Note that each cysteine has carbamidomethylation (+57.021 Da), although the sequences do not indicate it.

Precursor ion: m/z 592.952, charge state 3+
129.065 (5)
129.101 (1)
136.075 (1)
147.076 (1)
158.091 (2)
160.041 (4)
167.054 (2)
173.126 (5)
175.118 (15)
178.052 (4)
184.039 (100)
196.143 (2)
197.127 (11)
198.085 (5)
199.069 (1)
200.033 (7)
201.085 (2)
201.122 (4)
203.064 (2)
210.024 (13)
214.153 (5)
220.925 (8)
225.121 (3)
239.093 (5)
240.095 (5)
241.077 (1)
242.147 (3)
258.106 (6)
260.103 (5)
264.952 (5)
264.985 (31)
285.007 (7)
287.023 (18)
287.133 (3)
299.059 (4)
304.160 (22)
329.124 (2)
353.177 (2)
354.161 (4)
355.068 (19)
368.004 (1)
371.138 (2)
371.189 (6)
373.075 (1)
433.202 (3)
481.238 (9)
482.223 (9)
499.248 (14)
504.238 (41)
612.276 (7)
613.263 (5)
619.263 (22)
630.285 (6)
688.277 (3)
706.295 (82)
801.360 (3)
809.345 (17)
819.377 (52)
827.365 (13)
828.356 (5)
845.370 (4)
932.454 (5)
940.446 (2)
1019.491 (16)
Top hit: QIEQMQSLISDAEER
P(correct): 0.99
Mods: none; Chemical formula: C72H121N21O29S; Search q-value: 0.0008; Source protein: Keratin, type II cytoskeletal 1b (KRT77, Q7Z794); Location: 402-416; Observed mass: 1775.834 Da; Residues whose order the peaks leave open: Q1-I2
Peaks accounted for:
y1-NH3+	158.09
internal SL-CO	173.13
y1+	175.12
internal AE	201.09
internal SL	201.12
internal SD	203.06
a2+	214.15
b2-NH3+	225.12
internal EQ-H2O	240.10
b2+	242.15
internal EQ	258.11
internal QM	260.10
y2-NH3+	287.13
y2+	304.16
b3-H2O+	353.18
b3-NH3+	354.16
b3+	371.19
y3+	433.20
b4-H2O+	481.24
b4-NH3+	482.22
b4+	499.25
y4+	504.24
b5-H2O+	612.28
b5-NH3+	613.26
y5+	619.26
b5+	630.29
y6-H2O+	688.28
y6+	706.30
y7-H2O+	801.36
y7+	819.38
b7-H2O+	827.37
b7-NH3+	828.36
b7+	845.37
y8+	932.45
b8-H2O+	940.45
y9+	1019.49

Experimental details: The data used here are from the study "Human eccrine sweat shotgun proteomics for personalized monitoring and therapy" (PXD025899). Sample organism: Homo sapiens. Experimental condition: material: eccrine sweat; clinical group: healthy. Digest: trypsin. Acquisition was done on Q Exactive Plus. Charge deconvolution was applied to those fragments whose charge was readable.